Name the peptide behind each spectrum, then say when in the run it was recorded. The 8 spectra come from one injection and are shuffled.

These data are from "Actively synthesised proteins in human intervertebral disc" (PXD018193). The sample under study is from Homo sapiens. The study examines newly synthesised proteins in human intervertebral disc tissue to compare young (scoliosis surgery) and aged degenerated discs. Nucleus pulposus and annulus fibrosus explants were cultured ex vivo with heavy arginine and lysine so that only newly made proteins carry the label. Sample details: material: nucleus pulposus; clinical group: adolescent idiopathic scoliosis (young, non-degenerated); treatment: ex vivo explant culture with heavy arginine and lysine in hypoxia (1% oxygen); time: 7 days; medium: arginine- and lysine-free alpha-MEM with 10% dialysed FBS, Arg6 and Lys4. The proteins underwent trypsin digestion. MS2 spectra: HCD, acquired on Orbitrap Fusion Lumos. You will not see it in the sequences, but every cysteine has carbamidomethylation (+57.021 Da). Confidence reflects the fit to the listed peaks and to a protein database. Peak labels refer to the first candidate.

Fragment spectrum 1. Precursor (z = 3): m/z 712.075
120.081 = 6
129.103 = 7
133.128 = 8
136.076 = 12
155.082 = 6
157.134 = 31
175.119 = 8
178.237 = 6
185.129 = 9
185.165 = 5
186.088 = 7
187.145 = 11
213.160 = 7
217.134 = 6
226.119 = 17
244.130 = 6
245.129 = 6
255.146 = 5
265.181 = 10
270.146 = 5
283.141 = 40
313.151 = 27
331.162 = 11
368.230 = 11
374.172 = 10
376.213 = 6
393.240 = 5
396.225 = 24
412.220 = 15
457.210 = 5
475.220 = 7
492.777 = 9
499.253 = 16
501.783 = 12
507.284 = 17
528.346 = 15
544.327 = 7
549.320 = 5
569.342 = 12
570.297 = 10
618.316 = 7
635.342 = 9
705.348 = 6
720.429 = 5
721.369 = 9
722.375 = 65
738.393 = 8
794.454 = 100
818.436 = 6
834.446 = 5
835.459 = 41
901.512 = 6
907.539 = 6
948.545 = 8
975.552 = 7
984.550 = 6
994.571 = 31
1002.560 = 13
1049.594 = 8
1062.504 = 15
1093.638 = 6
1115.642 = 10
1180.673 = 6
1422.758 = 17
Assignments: immonium F 120.081, y1-H2O 133.128, a2 157.134, b2 185.129, y3 265.181, PGQ internal 283.141, PFE internal 374.172, y4-NH3 376.213, y4 393.240, LPGQ internal 396.225, PFET internal 475.220, y5 507.284, PGQLK[+4.0251] internal 528.346, y6-NH3 618.316, y6 635.342, y7-NH3 705.348, y7 722.375, y8-NH3 818.436, y8 835.459, y9 948.545, y18++ 975.552, y10 1049.594, y13 1422.758
Matches:
1. ALPGQLK[+4.0251]PFETLLSQNQGGK[+4.0251] [high, 99%]
Eluted at 99.7 min

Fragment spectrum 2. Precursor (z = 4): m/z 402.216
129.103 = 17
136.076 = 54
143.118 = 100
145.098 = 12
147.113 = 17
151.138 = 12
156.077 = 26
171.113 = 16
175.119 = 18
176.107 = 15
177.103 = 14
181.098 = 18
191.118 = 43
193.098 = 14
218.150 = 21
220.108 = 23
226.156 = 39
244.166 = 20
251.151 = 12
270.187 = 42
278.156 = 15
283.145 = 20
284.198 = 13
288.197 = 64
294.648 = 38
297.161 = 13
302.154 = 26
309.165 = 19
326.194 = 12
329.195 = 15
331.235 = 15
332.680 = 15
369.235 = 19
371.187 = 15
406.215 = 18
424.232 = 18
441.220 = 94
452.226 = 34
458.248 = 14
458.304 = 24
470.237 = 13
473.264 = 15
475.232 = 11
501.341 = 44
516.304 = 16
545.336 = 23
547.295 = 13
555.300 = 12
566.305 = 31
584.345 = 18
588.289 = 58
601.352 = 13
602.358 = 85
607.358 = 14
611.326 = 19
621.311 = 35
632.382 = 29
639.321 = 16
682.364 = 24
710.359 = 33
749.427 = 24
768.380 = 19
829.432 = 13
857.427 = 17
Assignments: immonium Y 136.076, y1 151.138, y2-H2O 270.187, a2 283.145, y2 288.197, b4++ 294.648, YR[+6.0201]D internal 441.220, y4 458.304, b3 473.264, y5 545.336, y6-H2O 584.345, b4 588.289, y6 602.358, y7 749.427, b6-H2O 768.380, a7 829.432, b7 857.427
Matches:
1. FYR[+6.0201]DPTAFGSGIHK[+4.0251] [high, 99%]
Eluted at 33.8 min

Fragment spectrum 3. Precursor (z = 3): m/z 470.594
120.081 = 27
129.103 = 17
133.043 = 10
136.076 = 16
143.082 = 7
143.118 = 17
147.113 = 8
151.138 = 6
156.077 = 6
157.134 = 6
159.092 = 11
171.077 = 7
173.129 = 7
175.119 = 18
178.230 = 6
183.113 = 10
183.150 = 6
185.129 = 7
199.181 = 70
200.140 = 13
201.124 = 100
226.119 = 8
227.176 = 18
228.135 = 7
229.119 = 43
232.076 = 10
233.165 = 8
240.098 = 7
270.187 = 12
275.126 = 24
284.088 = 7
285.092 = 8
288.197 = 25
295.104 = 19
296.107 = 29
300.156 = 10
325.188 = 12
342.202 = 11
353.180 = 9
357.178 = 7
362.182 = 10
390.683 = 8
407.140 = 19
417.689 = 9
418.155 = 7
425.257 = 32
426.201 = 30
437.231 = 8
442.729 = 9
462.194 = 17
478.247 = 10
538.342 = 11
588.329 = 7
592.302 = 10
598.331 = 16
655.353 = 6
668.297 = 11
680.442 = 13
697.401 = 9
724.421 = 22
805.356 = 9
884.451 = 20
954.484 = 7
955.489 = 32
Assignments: immonium C(cam) 133.043, y1 151.138, immonium W 159.092, a2 199.181, b2 227.176, y2-H2O 270.187, y2 288.197, DIA internal 300.156, b3 342.202, ACW internal 418.155, y3 425.257, WIH internal 437.231, y6++ 442.729, y7++ 478.247, y4 538.342, y9++ 592.302, y5 724.421, y6 884.451, y7 955.489
Matches:
1. LLDIACWIHHK[+4.0251] [high, 99%]
Eluted at 78.1 min

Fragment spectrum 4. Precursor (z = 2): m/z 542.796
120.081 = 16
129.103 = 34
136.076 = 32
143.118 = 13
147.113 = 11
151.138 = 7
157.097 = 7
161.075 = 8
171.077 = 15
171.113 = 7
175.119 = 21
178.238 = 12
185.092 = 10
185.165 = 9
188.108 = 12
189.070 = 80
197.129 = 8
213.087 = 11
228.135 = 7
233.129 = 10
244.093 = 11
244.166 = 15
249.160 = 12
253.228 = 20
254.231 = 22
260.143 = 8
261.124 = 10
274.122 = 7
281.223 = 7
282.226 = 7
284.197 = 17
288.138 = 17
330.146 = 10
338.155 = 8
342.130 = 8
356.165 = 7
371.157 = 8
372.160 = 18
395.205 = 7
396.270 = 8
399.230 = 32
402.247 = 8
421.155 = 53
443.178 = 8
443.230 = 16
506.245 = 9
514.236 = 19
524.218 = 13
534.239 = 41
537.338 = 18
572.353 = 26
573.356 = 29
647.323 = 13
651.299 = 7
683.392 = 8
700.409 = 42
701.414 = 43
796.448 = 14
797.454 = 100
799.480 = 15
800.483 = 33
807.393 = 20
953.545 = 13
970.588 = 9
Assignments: immonium Y 136.076, y1 151.138, a2 161.075, b2 189.070, a3 260.143, b3 288.138, y6++ 399.230, PYC internal 421.155, PYCI internal 534.239, y4 537.338, PYCII internal 647.323, y6 797.454, y8 953.545
Matches:
1. MGVPYCIIK[+4.0251] [high, 99%]
Eluted at 64.6 min

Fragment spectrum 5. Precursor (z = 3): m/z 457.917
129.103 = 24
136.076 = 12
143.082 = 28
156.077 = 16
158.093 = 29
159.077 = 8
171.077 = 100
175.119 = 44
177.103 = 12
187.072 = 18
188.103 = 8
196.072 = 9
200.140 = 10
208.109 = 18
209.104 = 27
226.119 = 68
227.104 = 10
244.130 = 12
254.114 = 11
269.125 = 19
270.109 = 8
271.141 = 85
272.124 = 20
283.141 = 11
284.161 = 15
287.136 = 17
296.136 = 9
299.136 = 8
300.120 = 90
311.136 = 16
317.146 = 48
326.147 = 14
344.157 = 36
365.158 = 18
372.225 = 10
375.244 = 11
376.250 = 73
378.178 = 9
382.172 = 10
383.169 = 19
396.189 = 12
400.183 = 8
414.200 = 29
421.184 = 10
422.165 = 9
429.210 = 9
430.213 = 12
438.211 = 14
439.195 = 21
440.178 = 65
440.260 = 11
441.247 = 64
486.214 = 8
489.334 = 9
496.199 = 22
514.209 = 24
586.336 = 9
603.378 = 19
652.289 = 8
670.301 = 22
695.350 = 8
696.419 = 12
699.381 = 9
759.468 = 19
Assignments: b2 209.104, b3 296.136, b4-H2O 365.158, y3 376.250, b4 383.169, a5 486.214, y4 489.334, b5-H2O 496.199, b5 514.209, y5 603.378, b7-H2O 652.289, b7 670.301, y7 759.468
Matches:
1. AHSSMVGVNLPQK[+4.0251] [high, 99%]
Eluted at 26.2 min

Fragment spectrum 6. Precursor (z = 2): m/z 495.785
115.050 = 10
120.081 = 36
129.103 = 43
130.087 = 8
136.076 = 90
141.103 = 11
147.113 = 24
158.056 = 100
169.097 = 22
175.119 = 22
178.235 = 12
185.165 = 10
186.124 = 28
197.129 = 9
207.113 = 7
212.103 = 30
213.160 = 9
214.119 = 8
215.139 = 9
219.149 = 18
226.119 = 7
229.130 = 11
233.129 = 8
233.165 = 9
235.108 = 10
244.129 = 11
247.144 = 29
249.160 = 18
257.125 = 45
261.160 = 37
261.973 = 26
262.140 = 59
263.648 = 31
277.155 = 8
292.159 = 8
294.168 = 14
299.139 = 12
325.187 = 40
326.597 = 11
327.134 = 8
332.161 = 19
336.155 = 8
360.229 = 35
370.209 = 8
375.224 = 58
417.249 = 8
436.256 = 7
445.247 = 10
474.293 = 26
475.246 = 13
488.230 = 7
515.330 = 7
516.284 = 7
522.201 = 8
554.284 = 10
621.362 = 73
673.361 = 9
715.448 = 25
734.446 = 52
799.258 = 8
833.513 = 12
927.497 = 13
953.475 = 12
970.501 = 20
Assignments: immonium F 120.081, y1-H2O 129.103, y1-NH3 130.087, y1 147.113, b1 158.056, a2 229.130, y2-H2O 244.129, b2 257.125, y2 262.140, VIF internal 360.229, b3 370.209, y3 375.224, y4 474.293, y5 621.362, y6 734.446, y7 833.513
Matches:
1. [+43.0058]-NVIFVIDK [fairly high, 90%]
Eluted at 103.2 min

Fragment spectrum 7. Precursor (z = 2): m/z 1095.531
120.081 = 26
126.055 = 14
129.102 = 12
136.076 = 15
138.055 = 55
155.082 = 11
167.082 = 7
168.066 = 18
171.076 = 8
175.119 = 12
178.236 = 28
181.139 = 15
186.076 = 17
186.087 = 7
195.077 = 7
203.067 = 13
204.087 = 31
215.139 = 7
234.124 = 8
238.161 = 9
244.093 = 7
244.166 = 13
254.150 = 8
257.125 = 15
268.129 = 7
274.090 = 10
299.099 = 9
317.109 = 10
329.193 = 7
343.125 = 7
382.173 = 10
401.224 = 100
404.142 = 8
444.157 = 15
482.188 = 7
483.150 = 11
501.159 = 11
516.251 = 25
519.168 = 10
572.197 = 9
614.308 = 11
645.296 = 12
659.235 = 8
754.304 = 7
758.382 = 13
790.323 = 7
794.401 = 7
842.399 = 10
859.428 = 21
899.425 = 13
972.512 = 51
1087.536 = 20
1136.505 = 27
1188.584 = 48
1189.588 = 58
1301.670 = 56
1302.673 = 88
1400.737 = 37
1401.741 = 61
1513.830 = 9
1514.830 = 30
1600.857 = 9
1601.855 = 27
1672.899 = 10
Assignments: immonium Y 136.076, y1 181.139, SD internal 203.067, IT internal 215.139, y2 238.161, b4-H2O 299.099, b4 317.109, y3 401.224, b5 404.142, b6-H2O 501.159, y4 516.251, b6 519.168, b7-H2O 572.197, y5 645.296, y6 758.382, b9 790.323, y7-NH3 842.399, y7 859.428, y8 972.512, y9 1087.536, y10 1188.584, y10 isotope 1189.588, y11 1301.670, y11 isotope 1302.673, y12 1400.737, y12 isotope 1401.741, y13 1513.830, y14 1600.857
Matches:
1. GGSDSDASLVITDLTLEDYGR[+6.0201] [high, 99%]
Eluted at 124.0 min

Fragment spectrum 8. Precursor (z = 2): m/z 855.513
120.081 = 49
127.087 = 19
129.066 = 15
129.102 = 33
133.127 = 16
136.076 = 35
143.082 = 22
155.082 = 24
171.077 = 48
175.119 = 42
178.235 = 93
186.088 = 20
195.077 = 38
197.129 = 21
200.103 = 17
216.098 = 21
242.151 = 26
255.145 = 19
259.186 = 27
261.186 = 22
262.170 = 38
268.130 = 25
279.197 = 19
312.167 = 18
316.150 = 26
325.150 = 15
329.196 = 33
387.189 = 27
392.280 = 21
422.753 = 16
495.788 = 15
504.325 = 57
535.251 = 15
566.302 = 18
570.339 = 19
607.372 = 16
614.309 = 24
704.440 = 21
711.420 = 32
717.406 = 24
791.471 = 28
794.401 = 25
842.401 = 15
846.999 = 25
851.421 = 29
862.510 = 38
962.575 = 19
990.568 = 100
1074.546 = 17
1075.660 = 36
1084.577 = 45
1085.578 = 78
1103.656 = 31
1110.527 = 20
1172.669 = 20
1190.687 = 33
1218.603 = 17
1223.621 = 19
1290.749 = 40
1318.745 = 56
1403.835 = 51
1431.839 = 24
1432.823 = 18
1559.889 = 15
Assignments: y1-H2O 133.127, b2-NH3 259.186, y2-H2O 261.186, y2-NH3 262.170, y2 279.197, IDS internal 316.150, y3 392.280, b8-H2O++ 422.753, b9++ 495.788, b4 504.325, y5 607.372, b6 704.440, b7 791.471, precursor-NH3++ 846.999, b8 862.510, a9 962.575, b9 990.568, a10 1075.660, b10 1103.656, b11-H2O 1172.669, b11 1190.687, a12 1290.749, b12 1318.745, a13 1403.835, b13 1431.839, b14 1559.889
Matches:
1. IR[+6.0201]IDSLSAQLSQLQK[+4.0251] [high, 99%]
Eluted at 83.8 min